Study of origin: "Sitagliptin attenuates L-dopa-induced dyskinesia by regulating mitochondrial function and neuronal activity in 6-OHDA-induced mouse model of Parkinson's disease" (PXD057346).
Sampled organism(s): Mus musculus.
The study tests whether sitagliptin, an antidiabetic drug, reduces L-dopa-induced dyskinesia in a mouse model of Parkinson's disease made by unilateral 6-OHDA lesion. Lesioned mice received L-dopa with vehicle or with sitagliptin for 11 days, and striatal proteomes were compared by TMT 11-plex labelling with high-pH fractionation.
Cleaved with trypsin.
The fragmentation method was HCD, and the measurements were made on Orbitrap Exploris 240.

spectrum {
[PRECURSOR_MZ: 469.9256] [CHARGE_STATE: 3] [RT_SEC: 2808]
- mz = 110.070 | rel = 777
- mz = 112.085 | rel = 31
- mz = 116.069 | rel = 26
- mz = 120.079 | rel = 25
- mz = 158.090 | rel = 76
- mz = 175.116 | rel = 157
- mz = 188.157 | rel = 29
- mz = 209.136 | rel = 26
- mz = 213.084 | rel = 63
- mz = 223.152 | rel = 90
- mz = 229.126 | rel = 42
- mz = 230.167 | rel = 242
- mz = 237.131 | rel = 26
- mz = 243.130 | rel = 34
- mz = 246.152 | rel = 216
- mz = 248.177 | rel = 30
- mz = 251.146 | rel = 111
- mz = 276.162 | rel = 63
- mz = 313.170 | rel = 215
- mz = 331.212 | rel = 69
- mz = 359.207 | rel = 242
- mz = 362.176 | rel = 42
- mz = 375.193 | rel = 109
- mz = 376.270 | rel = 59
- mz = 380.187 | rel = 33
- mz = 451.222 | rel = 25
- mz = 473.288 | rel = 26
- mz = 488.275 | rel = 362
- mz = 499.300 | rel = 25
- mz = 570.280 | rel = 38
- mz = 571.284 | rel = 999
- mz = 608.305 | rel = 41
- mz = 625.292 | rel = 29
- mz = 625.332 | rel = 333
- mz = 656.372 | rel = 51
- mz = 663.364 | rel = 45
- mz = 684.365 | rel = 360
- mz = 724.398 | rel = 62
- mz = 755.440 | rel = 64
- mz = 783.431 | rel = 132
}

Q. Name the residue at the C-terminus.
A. Arginine, written R.

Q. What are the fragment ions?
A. 571.284: b3, 110.070: imm. H, 488.275: y4, 684.365: b4, 625.332: y5, 359.207: b1, 230.167: whole tag, 246.152: y2, 313.170: y5++, 175.116: y1, 783.431: b5, 251.146: internal HL, 375.193: y3, 223.152: internal HL-CO, 158.090: y1-NH3, 331.212: a1, 755.440: a5, 213.084: internal PD, 724.398: y6, 656.372: a4, 362.176: internal HLE-H2O, 229.126: y2-NH3, 608.305: y5-NH3, 243.130: internal LE, 380.187: internal HLE, 112.085: imm. R-NH3, 237.131: internal VH, 209.136: internal VH-CO, 451.222: internal HLEA

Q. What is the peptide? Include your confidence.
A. [+229.1629]-EPDLVHLEAR, 99%

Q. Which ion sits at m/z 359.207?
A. m/z 359.207 corresponds to b1, i.e. the first residue (E), charge 1+.